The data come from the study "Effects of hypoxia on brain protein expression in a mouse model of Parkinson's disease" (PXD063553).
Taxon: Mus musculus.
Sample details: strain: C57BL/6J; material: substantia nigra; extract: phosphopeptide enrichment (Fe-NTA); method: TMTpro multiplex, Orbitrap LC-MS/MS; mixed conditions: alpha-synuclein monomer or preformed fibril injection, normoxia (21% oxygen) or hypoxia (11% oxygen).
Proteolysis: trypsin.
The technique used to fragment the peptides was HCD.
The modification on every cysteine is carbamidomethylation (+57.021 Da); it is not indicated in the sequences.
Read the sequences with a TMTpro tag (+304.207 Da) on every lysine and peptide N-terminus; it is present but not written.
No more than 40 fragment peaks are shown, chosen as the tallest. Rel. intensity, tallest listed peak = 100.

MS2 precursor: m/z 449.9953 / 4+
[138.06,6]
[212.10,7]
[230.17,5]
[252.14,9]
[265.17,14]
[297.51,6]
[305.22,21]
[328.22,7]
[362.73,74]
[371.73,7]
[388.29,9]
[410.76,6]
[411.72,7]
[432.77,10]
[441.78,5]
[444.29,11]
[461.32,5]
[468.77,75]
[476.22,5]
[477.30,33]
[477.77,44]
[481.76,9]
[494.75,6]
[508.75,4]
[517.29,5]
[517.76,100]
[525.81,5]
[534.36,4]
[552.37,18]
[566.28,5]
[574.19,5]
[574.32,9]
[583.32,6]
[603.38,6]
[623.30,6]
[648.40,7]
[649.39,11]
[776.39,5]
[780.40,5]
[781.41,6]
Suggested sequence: RPPS[Phospho]PDPNTK (confident, 99%)
Modified residues: phosphorylation on S4 | Calculated mass: 1795.9479 Da | Mass error: +2.3 ppm | Share of listed intensity explained: 63% | Cleavages seen: 6 of 9 | Protein: Spectrin beta chain, non-erythrocytic 1 (Sptbn1, Q62261) | Protein positions: 2099-2108 | Precursor neutral mass: 1795.952 Da
Annotated peaks: 212.10 int PN, 305.22 intact tag, 328.22 b3++, 362.73 b4-H3PO4++, 411.72 b4++, 461.32 b1+, 468.77 b6-H3PO4++, 508.75 b6-H2O++, 517.29 b7-H3PO4++, 517.76 b6++, 534.36 y2-H2O+, 552.37 y2+, 566.28 b7++, 574.19 int PPS[Phospho]PD, 574.32 b8-H3PO4++, 623.30 b8++, 648.40 y3-H2O+, 649.39 y3-NH3+